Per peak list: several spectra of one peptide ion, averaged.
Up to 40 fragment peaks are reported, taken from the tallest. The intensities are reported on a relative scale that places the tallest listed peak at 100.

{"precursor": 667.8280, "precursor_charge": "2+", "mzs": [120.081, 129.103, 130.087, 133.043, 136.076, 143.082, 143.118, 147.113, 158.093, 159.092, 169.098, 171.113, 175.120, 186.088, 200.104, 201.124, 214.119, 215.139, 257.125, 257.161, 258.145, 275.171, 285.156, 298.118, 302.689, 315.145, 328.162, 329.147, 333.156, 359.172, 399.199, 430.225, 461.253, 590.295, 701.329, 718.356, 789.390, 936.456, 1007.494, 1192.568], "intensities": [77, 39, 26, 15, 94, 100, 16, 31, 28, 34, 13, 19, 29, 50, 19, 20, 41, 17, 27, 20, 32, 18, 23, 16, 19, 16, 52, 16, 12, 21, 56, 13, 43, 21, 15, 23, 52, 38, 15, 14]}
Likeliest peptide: [Carbamyl]-VANAFAQEWQK
Reliability: 0.99
Formula: C60H87N17O18
Monoisotopic mass: 1333.6415 Da
Share of listed intensity explained: 74%
Cleavages seen: 10 of 10
Taxon: Escherichia coli
Order not fixed by the main ion series: none
Fragment annotation: y1 = 147.113, y2 = 275.171, y3 = 461.253, y4 = 590.295, y5 = 718.356, y6 = 789.390, y7 = 936.456, y8 = 1007.494, y10 = 1192.568, b1 = 143.082, b2 = 214.119, b3 = 328.162, b4 = 399.199, y1-H2O = 129.103, y1-NH3 = 130.087, y2-H2O = 257.161, y2-NH3 = 258.145, y5-NH3 = 701.329, AN-CO internal = 158.093, AN internal = 186.088, AQ internal = 200.104, ANA internal = 257.125, WQ internal = 315.145, AQE internal = 329.147, NAF internal = 333.156, imm. F = 120.081, imm. W = 159.092

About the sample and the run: The sample originates from Escherichia coli. Which fragmentation method? HCD.